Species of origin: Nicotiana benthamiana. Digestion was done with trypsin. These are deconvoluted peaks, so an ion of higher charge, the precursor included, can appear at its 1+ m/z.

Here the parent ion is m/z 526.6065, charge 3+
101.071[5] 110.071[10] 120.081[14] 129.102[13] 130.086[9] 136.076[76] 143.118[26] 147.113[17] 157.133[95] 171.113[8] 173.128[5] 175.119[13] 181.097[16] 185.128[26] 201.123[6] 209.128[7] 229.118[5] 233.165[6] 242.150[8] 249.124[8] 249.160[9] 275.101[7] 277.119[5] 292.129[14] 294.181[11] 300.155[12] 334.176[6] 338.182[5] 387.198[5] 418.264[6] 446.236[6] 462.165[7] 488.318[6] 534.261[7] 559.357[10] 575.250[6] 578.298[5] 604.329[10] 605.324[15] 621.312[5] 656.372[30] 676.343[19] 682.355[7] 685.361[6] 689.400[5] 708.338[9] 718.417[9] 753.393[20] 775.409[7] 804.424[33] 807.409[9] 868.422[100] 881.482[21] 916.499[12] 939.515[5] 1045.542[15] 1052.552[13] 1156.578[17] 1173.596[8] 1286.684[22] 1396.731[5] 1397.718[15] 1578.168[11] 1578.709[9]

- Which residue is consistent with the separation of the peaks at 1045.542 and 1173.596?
  Here the gap is 128.054, a match for glutamine (Q) with its residue mass of 128.059.

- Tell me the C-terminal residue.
  Arginine, i.e. R.

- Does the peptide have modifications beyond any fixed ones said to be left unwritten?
  Nope.

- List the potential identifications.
  YQLQEYGHASLLR (99%)

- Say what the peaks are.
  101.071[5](Imm-Q) 110.071[10](Imm-H) 120.081[14](none) 129.102[13](none) 130.086[9](none) 136.076[76](Imm-Y) 143.118[26](none) 147.113[17](none) 157.133[95](none) 171.113[8](none) 173.128[5](none) 175.119[13](y1) 181.097[16](none) 185.128[26](none) 201.123[6](none) 209.128[7](none) 229.118[5](none) 233.165[6](none) 242.150[8](none) 249.124[8](none) 249.160[9](none) 275.101[7](b2-17) 277.119[5](none) 292.129[14](b2) 294.181[11](none) 300.155[12](none) 334.176[6](none) 338.182[5](none) 387.198[5](b3-18) 418.264[6](none) 446.236[6](none) 462.165[7](none) 488.318[6](y4) 534.261[7](none) 559.357[10](y5) 575.250[6](none) 578.298[5](y10-18^2+) 604.329[10](none) 605.324[15](none) 621.312[5](none) 656.372[30](none) 676.343[19](none) 682.355[7](none) 685.361[6](none) 689.400[5](none) 708.338[9](none) 718.417[9](none) 753.393[20](none) 775.409[7](none) 804.424[33](none) 807.409[9](none) 868.422[100](none) 881.482[21](none) 916.499[12](y8) 939.515[5](none) 1045.542[15](y9) 1052.552[13](none) 1156.578[17](y10-17) 1173.596[8](y10) 1286.684[22](y11) 1396.731[5](y12-18) 1397.718[15](y12-17) 1578.168[11](none) 1578.709[9](none)